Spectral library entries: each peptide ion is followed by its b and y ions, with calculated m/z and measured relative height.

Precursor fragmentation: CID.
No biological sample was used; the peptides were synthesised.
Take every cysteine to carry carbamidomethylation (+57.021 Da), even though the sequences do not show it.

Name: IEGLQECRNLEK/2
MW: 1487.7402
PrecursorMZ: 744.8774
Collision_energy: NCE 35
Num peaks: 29
243.134 40 b2
276.155 37 y2
300.155 83 b3
389.239 27 y3
410.211 27 y6(2+)
413.239 23 b4
474.732 3 y7(2+)
503.282 33 y4
538.761 63 y8(2+)
541.298 41 b5
550.761 71 b9(2+)
595.303 55 y9(2+)
607.303 58 b10(2+)
623.814 999 y10(2+)
659.383 60 y5
670.341 43 b6
671.825 50 b11(2+)
688.335 242 y11(2+)
819.414 190 y6
830.371 8 b7
948.457 190 y7
986.472 50 b8
1076.515 156 y8
1100.515 158 b9
1189.599 9 y9
1213.599 189 b10
1246.621 83 y10
1342.642 253 b11
1375.663 5 y11

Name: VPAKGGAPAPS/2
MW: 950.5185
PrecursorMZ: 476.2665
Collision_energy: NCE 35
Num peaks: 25
197.128 22 b2
203.103 658 y2
227.145 1 b5(2+)
268.166 13 b3
274.140 13 y3
291.174 1 b7(2+)
339.700 6 b8(2+)
371.193 83 y4
375.219 33 b9(2+)
378.206 4 y9(2+)
396.261 22 b4
423.745 184 b10(2+)
426.732 526 y10(2+)
442.230 20 y5
453.282 14 b5
499.251 3 y6
510.303 12 b6
556.273 22 y7
581.341 134 b7
678.393 25 b8
684.367 19 y8
749.430 999 b9
755.405 84 y9
846.483 1 b10
852.457 26 y10

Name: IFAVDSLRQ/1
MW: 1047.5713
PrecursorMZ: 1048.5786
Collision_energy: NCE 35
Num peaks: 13
303.178 11 y2
332.197 29 b3
416.262 33 y3
431.265 20 b4
503.294 999 y4
546.292 24 b5
618.321 46 y5
633.324 37 b6
717.389 26 y6
746.408 41 b7
788.426 41 y7
902.509 671 b8
935.495 32 y8

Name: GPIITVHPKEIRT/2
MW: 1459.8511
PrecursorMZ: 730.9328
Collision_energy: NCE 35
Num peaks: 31
268.166 63 b3
276.167 18 y2
372.224 15 y6(2+)
381.250 44 b4
389.251 348 y3
408.242 5 b8(2+)
440.754 45 y7(2+)
472.290 10 b9(2+)
482.297 51 b5
490.288 37 y8(2+)
518.293 115 y4
536.811 15 b10(2+)
581.366 81 b6
593.353 383 b11(2+)
597.354 235 y10(2+)
646.388 43 y5
653.896 69 y11(2+)
671.404 366 b12(2+)
702.422 46 y12(2+)
718.425 342 b7
743.441 906 y6
815.477 18 b8
880.500 999 y7
943.572 52 b9
979.568 316 y8
1072.615 240 b10
1080.616 444 y9
1185.699 31 b11
1193.700 118 y10
1306.784 23 y11
1341.800 1 b12

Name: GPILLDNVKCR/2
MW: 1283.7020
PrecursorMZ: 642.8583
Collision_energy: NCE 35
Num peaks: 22
268.166 139 b3
335.150 211 y2
338.682 16 y5(2+)
381.250 150 b4
396.195 33 y6(2+)
452.737 89 y7(2+)
463.245 268 y3
494.334 121 b5
509.279 557 y8(2+)
562.313 113 y4
565.821 104 y9(2+)
609.361 175 b6
614.348 102 y10(2+)
676.356 712 y5
723.404 14 b7
791.383 999 y6
822.472 64 b8
904.467 856 y7
950.567 27 b9
1017.551 365 y8
1110.598 47 b10
1130.635 78 y9

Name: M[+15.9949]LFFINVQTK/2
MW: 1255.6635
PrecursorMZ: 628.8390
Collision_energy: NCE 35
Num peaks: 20
248.160 64 y2
261.127 259 b2
295.169 19 y5(2+)
376.219 125 y3
408.195 654 b3
425.245 4 y7(2+)
475.287 112 y4
498.779 41 y8(2+)
555.264 292 b4
555.321 292 y9(2+)
589.330 449 y5
668.348 197 b5
702.414 509 y6
782.391 60 b6
849.483 999 y7
881.459 111 b7
996.551 959 y8
1009.518 80 b8
1109.635 39 y9
1110.565 121 b9

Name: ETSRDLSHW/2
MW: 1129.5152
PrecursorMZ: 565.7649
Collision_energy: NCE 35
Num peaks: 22
205.097 100 y1
231.098 9 b2
295.132 1 b5(2+)
318.130 2 b3
329.153 2 y5(2+)
342.156 172 y2
395.190 7 b7(2+)
407.204 13 y6(2+)
429.188 87 y3
450.720 41 y7(2+)
463.720 999 b8(2+)
474.231 44 b4
501.244 188 y8(2+)
542.272 288 y4
589.258 196 b5
657.299 27 y5
702.342 158 b6
789.374 399 b7
813.400 22 y6
900.432 31 y7
926.433 344 b8
1001.480 2 y8

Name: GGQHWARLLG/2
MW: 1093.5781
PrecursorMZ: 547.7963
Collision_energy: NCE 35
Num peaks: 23
189.123 9 y2
243.109 6 b3
265.176 1 y5(2+)
302.207 6 y3
319.146 1 b6(2+)
358.216 3 y6(2+)
380.168 80 b4
397.196 170 b7(2+)
426.746 273 y7(2+)
453.738 589 b8(2+)
458.309 75 y4
490.775 10 y8(2+)
510.280 999 b9(2+)
519.286 60 y9(2+)
529.346 219 y5
566.247 97 b5
637.284 50 b6
715.425 270 y6
793.385 33 b7
852.484 94 y7
906.469 45 b8
980.542 2 y8
1037.564 1 y9

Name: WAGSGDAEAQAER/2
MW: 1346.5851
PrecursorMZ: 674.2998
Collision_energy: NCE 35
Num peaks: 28
258.124 165 b2
304.162 79 y2
315.145 71 b3
352.172 11 y6(2+)
375.199 237 y3
402.177 45 b4
445.204 3 y8(2+)
459.199 31 b5
473.715 17 y9(2+)
503.257 200 y4
517.231 371 y10(2+)
545.742 276 y11(2+)
574.226 658 b6
574.294 658 y5
581.260 104 y12(2+)
645.263 49 b7
703.337 340 y6
774.305 553 b8
774.374 553 y7
845.342 45 b9
889.401 155 y8
946.422 426 y9
973.401 95 b10
1033.454 259 y10
1044.438 34 b11
1090.476 999 y11
1161.513 122 y12
1173.481 61 b12